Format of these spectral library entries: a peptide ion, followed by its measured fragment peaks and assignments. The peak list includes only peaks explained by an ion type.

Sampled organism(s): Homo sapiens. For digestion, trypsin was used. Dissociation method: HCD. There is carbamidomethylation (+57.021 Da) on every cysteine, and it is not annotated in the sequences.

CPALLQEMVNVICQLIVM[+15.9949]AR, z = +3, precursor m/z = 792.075
<peaks>
	133.04,30.8 <a1>
	175.12,31.0 <y1>
	186.12,18.6 <int. VN-CO>
	214.12,37.1 <int. VN>
	246.16,21.5 <y2>
	274.12,12.0 <int. IC>
	289.10,37.2 <int. CQ>
	329.13,26.0 <b3>
	329.19,6.6 <y3-CH4SO>
	345.16,8.2 <int. MVN>
	393.19,27.4 <y3>
	402.18,27.1 <int. ICQ>
	428.26,27.8 <y4-CH4SO>
	442.21,21.0 <b4>
	492.26,61.6 <y4>
	541.34,40.3 <y5-CH4SO>
	555.29,27.1 <b5>
	605.34,74.5 <y5>
	654.43,29.0 <y6-CH4SO>
	683.35,22.7 <b6>
	718.43,50.1 <y6>
	782.49,29.1 <y7-CH4SO>
	812.39,93.6 <b7>
	846.49,45.6 <y7>
	942.52,87.8 <y8-CH4SO>
	943.43,71.8 <b8>
	1006.51,100.0 <y8>
	1042.50,47.4 <b9>
	1055.60,42.2 <y9-CH4SO>
	1119.60,49.1 <y9>
	1156.55,48.1 <b10>
	1238.59,9.1 <b11-NH3>
	1255.62,31.8 <b11>
	1268.71,9.8 <y11-CH4SO>
	1332.71,9.3 <y11>
	1368.69,6.6 <b12>
</peaks>
Probability: 0.90
Alternative assignments: PCALLQEMVNVICQLIVM[+15.9949]AR [0.10]

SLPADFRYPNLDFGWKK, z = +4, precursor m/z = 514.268
<peaks>
	120.08,30.9 <imm(F)>
	129.10,48.6 <y1-H2O>
	147.11,16.2 <y1>
	159.09,20.6 <imm(W)>
	173.13,100.0 <a2>
	201.12,20.3 <b2>
	275.21,7.9 <y2>
	284.12,5.3 <int. PAD>
	315.18,2.3 <int. WK>
	333.19,5.5 <y5++>
	464.24,2.3 <y15++++>
	464.49,2.6 <y15++++ iso1>
	518.31,8.7 <y4>
	618.65,9.3 <y15+++>
	665.38,10.8 <y5>
	750.36,3.2 <int. PADFRY>
	780.40,7.0 <y6>
	785.91,10.2 <y12++>
	843.43,10.8 <y13++>
	878.94,13.7 <y14++>
	1104.59,1.8 <y9>
</peaks>
Probability: 0.99

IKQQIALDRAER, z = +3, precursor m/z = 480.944
<peaks>
	175.12,43.5 <y1>
	266.15,9.8 <y4++>
	370.24,3.9 <b3>
	443.25,23.6 <y11+++>
	472.27,17.7 <y8++>
	536.30,33.4 <y9++>
	591.32,20.8 <y10-H2O++>
	591.81,41.9 <y10-NH3++>
	600.32,100.0 <y10++>
	664.37,34.5 <y11++>
	813.41,10.0 <y7-NH3>
	830.44,3.2 <y7>
	926.51,5.1 <y8-NH3>
</peaks>
Probability: 0.99